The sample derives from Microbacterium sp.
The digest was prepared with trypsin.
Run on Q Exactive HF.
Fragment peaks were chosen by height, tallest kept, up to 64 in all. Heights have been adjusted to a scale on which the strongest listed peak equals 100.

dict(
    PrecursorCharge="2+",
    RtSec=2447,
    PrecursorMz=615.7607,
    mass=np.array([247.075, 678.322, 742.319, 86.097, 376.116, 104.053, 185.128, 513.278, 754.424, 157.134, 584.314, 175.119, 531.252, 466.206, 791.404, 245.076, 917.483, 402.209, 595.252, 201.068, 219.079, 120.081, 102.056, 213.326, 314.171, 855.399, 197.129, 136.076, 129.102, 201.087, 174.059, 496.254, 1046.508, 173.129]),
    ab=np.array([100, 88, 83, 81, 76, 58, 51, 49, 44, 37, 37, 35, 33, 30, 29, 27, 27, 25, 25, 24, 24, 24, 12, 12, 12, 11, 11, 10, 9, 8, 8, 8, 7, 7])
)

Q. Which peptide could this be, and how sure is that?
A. MDEIFEGSM[+15.9949]R (99%)

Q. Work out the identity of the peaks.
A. b2 (247.075) | y6-CH4SO (678.322) | y6 (742.319) | imm(L/I) (86.097) | b3 (376.116) | imm(M) (104.053) | y1 (175.119) | y5-CH4SO (531.252) | y4 (466.206) | y7-CH4SO (791.404) | int(DE) (245.076) | y4-CH4SO (402.209) | y5 (595.252) | a2 (219.079) | imm(F) (120.081) | imm(E) (102.056) | y7 (855.399)

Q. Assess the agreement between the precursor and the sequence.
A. The expected m/z is 615.7601, making the error +1.0 ppm.

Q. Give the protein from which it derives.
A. Phosphoenolpyruvate carboxykinase [GTP] (pckG, A0AAJ5SK89, Microbacterium maritypicum), residues 127 to 136 (not unique: other genes encoding it, 1).